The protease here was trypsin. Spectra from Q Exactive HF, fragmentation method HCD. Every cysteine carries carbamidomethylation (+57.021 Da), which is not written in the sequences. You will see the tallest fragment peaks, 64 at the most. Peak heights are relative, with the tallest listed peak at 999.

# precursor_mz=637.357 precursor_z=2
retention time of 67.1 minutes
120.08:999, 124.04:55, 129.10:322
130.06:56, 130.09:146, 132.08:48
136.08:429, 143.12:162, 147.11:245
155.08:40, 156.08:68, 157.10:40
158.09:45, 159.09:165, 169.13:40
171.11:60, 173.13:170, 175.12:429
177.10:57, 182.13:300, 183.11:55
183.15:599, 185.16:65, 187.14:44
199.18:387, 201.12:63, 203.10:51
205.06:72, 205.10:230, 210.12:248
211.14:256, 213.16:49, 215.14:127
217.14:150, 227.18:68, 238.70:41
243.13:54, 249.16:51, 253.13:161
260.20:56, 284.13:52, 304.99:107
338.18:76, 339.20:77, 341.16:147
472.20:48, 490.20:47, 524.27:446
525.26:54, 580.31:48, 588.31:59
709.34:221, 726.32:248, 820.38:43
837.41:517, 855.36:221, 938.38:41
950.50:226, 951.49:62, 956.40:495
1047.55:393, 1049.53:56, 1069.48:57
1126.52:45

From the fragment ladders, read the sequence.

Precursor neutral mass is 1272.699 Da (m/z 637.357, charge state 2+).

For the y series, read from the C-terminus and start from water plus a proton (19.018):
y1 175.12: +156.10 = R
y2 338.18: +163.06 = Y
y4 580.31: +242.13 = a gap that may be E + L/I, or K + N (this step gives no order)
y5 709.34: +129.03 = E
y6 837.41: +128.07 = Q
y7 950.50: +113.09 = L/I
y8 1047.55: +97.05 = P
Final y -> MH+: 226.16 = maybe L/I + L/I

Sequence with mass gaps: <gap 226.16>PLQE<gap 242.13>YR. Read L as L or I.

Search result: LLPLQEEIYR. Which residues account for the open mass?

LL weighs 226.168, for the gap of 226.16.
EI weighs 242.127, for the gap of 242.13.
Total: 1272.708 Da calculated, 1272.699 Da from the precursor.

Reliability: secure
Fragment annotation:
175.12,y1
338.18,y2
580.31,y4
709.34,y5
837.41,y6
950.50,y7
1047.55,y8
524.27,y8^2+
227.18,b2
158.09,y1-17
820.38,y6-17
199.18,a2
339.20,PLQ internal
136.08,imm Y